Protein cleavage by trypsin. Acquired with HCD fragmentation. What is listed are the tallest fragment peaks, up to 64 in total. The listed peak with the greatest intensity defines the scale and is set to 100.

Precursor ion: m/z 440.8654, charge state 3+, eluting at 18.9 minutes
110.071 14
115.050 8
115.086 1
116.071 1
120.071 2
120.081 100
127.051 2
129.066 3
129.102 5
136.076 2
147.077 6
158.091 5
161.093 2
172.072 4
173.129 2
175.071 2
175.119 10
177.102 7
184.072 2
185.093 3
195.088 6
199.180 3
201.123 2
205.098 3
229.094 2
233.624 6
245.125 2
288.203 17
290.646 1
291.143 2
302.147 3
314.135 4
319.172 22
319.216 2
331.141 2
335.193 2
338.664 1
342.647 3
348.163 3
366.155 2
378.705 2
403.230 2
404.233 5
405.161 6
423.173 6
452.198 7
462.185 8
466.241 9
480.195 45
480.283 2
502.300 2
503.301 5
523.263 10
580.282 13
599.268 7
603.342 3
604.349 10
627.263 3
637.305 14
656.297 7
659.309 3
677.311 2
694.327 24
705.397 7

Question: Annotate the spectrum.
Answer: Imm-H = 110.071; GG internal = 115.050; Imm-F = 120.081; y1-17 = 158.091; GGG internal = 172.072; y1 = 175.119; GF-28 internal = 177.102; b2 = 195.088; GF internal = 205.098; GGGG internal = 229.094; y4^2+ = 233.624; y2-17 = 245.125; y6^2+ = 290.646; y3-17 = 302.147; b8^2+ = 314.135; y3 = 319.172; y8-18^2+ = 338.664; b9^2+ = 342.647; b5 = 366.155; b6-18 = 405.161; b6 = 423.173; a7 = 452.198; b7-18 = 462.185; y4 = 466.241; b7 = 480.195; y5 = 523.263; y6 = 580.282; a8 = 599.268; b8 = 627.263; y7 = 637.305; y8 = 694.327

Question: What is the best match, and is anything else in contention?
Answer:
- HGGGGGGFGGGGFGSR [very strong]

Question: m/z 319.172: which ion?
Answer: The ion y3 gives the peak at m/z 319.172; it corresponds to the last 3 residues (GSR), charge 1+.

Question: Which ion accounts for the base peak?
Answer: At m/z 120.081 the ion is Imm-F, which denotes the immonium ion of phenylalanine.